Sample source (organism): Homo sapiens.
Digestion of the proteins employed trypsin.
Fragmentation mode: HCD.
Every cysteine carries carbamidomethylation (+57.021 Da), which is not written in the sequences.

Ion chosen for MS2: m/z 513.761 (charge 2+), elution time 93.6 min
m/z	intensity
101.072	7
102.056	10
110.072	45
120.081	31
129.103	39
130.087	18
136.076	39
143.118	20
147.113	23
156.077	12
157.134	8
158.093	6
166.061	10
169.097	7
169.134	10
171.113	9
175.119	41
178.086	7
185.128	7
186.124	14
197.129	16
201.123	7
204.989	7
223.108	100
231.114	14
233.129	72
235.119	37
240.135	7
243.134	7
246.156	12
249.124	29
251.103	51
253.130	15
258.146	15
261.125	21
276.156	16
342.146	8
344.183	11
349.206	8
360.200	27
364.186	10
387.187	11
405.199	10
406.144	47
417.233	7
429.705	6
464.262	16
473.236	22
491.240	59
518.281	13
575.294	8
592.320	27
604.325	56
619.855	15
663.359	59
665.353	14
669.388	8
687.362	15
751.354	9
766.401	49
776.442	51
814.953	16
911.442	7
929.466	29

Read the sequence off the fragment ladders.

Precursor record: m/z 513.761 | charge 2+ | neutral mass 1025.507 Da.

Stepping through the y ions from the C-terminus, beginning from water plus a proton (19.018):
y1 147.113: +128.095 = K
y2 276.156: +129.043 = E
y3 405.199: +129.043 = E
y4 518.281: +113.082 = L/I
y5 665.353: +147.072 = F
y6 766.401: +101.048 = T
y7 929.466: +163.065 = Y
From: last y ion; to: whole peptide (MH+); difference: 97.05 = P

The match is PYTFLEEK (calculated mass 1025.507 Da). The steps do not tell L from I, so the letters chosen there are not shown by the ladders.

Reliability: 99%
Ion assignments: 102.056: immonium E; 120.081: immonium F; 129.103: y1-H2O; 130.087: y1-NH3; 136.076: immonium Y; 147.113: y1; 233.129: a2; 258.146: y2-H2O; 261.125: b2; 276.156: y2; 387.187: y3-H2O; 405.199: y3; 518.281: y4; 665.353: y5; 766.401: y6; 929.466: y7